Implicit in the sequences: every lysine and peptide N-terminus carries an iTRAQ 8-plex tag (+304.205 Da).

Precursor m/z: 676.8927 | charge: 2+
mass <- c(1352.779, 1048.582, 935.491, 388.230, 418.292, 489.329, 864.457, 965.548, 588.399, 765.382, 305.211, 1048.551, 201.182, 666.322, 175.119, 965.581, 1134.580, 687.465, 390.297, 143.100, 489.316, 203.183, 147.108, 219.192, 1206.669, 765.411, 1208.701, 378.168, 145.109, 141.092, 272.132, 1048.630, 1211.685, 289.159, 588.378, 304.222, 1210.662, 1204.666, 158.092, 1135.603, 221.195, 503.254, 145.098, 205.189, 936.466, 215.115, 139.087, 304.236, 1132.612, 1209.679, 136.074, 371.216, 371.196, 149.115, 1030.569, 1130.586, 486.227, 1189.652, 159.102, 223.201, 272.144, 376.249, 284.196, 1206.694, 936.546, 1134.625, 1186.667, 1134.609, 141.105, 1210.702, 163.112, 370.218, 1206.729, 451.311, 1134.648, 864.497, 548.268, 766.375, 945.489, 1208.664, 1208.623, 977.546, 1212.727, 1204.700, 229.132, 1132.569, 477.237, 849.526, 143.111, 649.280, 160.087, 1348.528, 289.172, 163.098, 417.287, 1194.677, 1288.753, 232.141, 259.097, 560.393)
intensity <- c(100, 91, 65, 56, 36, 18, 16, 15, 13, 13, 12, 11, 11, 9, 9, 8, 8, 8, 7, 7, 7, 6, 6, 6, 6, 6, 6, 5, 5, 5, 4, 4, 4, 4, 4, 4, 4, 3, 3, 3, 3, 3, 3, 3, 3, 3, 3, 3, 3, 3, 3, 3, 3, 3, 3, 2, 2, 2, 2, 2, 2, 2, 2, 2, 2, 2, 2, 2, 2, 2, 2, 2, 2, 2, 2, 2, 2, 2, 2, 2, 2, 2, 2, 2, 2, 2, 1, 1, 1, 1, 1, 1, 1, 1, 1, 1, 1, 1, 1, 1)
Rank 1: IAVVYDVGGR
Certainty: 0.99
Chemical formula: C54[13C]7H101N16[15N]O17
Calculated mass: 1351.7767 Da
Share of listed intensity explained: 56%
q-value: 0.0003
Source protein: ABC transporter substrate-binding protein (TEU_08830, A0A097QVC5)
Protein's organism: Thermococcus eurythermalis
Order not shown by the fragments: none
Peak assignments:
mz,ion
136.074,imm. Y
158.092,y1-NH3
175.119,y1
215.115,y2-NH3
232.141,y2
272.132,y3-NH3
289.159,y3
305.211,intact tag
370.218,y4-H2O
371.196,y4-NH3
388.230,y4
390.297,a1
418.292,b1
486.227,y5-NH3
489.329,b2
503.254,y5
588.399,b3
649.280,y6-NH3
666.322,y6
687.465,b4
765.382,y7
864.457,y8
935.491,y9
965.548,b6
1352.779,p

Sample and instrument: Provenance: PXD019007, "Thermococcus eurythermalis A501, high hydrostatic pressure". The sample is from Thermococcus eurythermalis. Sample conditions: strain: A501; material: cells; medium: Thermococcales rich medium; genome: CP008887-CP008888. Proteins were subjected to digestion with trypsin. Tandem mass spectra were obtained on TripleTOF 5600.